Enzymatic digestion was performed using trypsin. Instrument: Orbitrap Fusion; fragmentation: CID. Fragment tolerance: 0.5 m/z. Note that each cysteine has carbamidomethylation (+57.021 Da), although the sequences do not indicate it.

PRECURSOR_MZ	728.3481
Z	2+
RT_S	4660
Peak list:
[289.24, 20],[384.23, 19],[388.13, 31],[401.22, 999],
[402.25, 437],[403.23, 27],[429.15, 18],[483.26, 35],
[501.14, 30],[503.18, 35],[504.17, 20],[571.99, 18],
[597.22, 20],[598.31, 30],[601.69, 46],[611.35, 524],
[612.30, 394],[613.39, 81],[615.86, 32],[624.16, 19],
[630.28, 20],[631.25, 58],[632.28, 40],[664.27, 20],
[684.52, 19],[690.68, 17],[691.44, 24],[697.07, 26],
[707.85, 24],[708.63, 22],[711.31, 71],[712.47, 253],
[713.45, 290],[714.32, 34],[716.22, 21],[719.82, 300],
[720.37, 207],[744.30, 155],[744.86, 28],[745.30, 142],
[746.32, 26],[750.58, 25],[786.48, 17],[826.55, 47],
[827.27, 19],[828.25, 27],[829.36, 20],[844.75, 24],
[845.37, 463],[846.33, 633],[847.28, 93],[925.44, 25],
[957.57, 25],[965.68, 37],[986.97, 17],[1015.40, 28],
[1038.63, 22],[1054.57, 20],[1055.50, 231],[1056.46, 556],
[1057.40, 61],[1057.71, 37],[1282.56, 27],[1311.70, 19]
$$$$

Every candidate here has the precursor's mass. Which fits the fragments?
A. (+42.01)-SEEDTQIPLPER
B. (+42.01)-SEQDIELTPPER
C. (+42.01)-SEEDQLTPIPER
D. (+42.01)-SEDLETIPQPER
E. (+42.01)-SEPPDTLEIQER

Choice C ((+42.01)-SEEDQLTPIPER). Compare the matched b and y ions: 7 for A, 5 for B, 10 for C, 4 for D and 1 for E.

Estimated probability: 99%
Assigned peaks: {"b3+": 388.13, "y3+": 401.22, "b4+": 503.18, "y5+": 611.35, "b5+": 631.25, "y6+": 712.47, "precursor-H2O++": 719.82, "b6+": 744.30, "b7-NH3+": 828.25, "b7+": 845.37, "b8-NH3+": 925.44, "b9+": 1055.50}